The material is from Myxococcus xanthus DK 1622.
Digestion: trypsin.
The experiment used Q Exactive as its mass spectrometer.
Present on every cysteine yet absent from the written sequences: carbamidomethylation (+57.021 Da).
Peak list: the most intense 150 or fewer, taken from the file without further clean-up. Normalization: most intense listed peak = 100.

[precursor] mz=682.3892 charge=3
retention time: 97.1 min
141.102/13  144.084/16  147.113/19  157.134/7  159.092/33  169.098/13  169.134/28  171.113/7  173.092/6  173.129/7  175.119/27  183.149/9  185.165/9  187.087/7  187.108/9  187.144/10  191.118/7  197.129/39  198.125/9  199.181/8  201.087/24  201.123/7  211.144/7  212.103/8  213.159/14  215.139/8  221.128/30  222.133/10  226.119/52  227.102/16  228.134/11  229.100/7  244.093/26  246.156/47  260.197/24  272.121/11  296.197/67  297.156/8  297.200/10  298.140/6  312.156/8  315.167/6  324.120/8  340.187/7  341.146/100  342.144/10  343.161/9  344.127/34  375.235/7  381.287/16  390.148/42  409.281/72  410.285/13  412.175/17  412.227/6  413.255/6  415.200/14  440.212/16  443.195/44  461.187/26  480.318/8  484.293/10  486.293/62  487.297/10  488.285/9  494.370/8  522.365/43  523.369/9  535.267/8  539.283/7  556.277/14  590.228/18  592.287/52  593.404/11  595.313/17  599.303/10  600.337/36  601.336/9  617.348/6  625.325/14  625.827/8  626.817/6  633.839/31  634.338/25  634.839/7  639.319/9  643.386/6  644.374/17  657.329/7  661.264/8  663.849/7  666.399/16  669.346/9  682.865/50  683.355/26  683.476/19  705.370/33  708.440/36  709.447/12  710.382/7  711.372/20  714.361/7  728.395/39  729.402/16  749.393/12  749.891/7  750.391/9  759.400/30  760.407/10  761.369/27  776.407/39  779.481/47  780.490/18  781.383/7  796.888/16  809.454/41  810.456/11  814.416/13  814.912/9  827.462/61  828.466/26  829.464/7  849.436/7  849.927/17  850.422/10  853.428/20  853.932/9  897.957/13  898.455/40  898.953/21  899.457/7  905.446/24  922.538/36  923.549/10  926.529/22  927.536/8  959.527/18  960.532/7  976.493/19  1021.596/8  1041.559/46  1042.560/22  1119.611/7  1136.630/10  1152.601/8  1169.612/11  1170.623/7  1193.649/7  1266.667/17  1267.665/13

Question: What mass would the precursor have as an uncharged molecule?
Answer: 2044.146 Da [(m/z − 1.00728) × 3].

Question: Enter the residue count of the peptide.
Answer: 18 residues in total.

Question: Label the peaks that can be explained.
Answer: 147.11 = y1 | 260.20 = y2 | 486.29 = y4 | 600.34 = y5 | 728.40 = y6 | 827.46 = y7 | 926.53 = y8 | 1041.56 = y9 | 1169.61 = y10 | 1266.67 = y11 | 633.84 = y11^2+ | 197.13 = b2 | 296.20 = b3 | 409.28 = b4 | 522.37 = b5 | 708.44 = b6 | 779.48 = b7 | 1119.61 = b10 | 710.38 = y6-H2O | 711.37 = y6-NH3 | 809.45 = y7-H2O | 625.33 = y11-NH3^2+ | 169.13 = a2 | 381.29 = a4 | 494.37 = a5 | 297.16 = int(APQ) | 340.19 = int(PEL) | 341.15 = int(PQD) | 343.16 = int(QDV) | 413.26 = int(LIW) | 440.21 = int(PQDV) | 484.29 = int(LIWA) | 539.28 = int(PQDVV) | 159.09 = Imm-W | 297.20 = b3 iso1 | 410.29 = b4 iso1 | 487.30 = y4 iso1 | 523.37 = b5 iso1 | 601.34 = y5 iso1 | 625.83 = y11-NH3^2+ iso1 | 634.34 = y11^2+ iso1 | 634.84 = y11^2+ iso2 | 709.45 = b6 iso1 | 729.40 = y6 iso1 | 780.49 = b7 iso1 | 810.46 = y7-H2O iso1 | 828.47 = y7 iso1 | 829.46 = y7 iso2 | 927.54 = y8 iso1 | 1042.56 = y9 iso1 | 1170.62 = y10 iso1 | 1267.67 = y11 iso1

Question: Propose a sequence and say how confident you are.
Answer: PVVLIWAPQDVVQNPELK
Confidence: firm
Lower-ranked matches: none

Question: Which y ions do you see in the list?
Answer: y1, y2, y4, y5, y6, y7, y8, y9, y10 and y11.

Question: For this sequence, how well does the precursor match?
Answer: Theoretical m/z 682.3858; mass error +4.9 ppm.

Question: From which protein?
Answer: Serine/threonine protein kinase (MXAN_4434, Q1D418), residues 34 to 51.